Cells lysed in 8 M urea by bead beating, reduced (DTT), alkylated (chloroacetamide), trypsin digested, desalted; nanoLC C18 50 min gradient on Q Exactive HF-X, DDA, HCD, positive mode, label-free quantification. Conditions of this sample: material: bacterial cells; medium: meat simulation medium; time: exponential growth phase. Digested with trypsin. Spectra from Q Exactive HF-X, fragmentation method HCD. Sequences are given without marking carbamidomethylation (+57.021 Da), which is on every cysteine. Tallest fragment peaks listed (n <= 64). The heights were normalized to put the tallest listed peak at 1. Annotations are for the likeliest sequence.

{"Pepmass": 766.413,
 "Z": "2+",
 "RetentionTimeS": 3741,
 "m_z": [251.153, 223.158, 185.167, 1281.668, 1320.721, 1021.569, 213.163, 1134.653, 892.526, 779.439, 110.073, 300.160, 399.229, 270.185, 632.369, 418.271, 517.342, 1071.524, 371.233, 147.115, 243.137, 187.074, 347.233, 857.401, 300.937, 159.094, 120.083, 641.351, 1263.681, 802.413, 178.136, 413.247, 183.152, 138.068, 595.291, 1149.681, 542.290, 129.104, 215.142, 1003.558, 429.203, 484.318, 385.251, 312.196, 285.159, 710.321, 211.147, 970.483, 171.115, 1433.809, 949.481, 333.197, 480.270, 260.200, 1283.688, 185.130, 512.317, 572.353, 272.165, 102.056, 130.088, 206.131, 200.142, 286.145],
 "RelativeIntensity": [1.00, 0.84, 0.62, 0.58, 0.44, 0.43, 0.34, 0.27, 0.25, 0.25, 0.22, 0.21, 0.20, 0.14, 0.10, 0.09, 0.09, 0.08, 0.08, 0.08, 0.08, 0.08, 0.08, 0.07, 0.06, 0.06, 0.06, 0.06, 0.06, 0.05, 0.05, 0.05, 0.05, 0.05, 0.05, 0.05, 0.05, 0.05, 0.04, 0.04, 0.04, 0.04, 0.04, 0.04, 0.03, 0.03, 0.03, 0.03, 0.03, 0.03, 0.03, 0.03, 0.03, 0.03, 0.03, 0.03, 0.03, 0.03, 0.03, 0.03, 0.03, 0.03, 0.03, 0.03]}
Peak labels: 110.073 -> immonium H, 120.083 -> immonium F, 129.104 -> y1-H2O, 130.088 -> y1-NH3, 147.115 -> y1, 159.094 -> immonium W, 223.158 -> a2, 251.153 -> b2, 312.196 -> PIT internal, 333.197 -> y2, 429.203 -> y6²⁺, 480.270 -> y3, 572.353 -> PITIF internal, 595.291 -> y4, 641.351 -> y10²⁺, 710.321 -> y5, 857.401 -> y6, 970.483 -> y7, 1071.524 -> y8, 1263.681 -> y10-H2O, 1281.668 -> y10
Call: HLPITIFDDFWK
ID confidence: very high
Alternative assignments: none in contention
Modifications: none
Explained intensity: 42%
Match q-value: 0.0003
Protein match: NH(3)-dependent NAD(+) synthetase (nadE, A0AAW9K926)
Measured neutral mass: 1530.811 Da
Apparently also in the isolation window: VLGEIELFDVASIK, 2+, precursor 766.94. Ions: 213.163 -> b2, 260.200 -> y2, 270.185 -> b3, 347.233 -> y3, 399.229 -> b4, 418.271 -> y4, 512.317 -> b5, 517.342 -> y5, 632.369 -> y6, 779.439 -> y7, 892.526 -> y8, 1021.569 -> y9, 1134.653 -> y10, 1320.721 -> y12, 1433.809 -> y13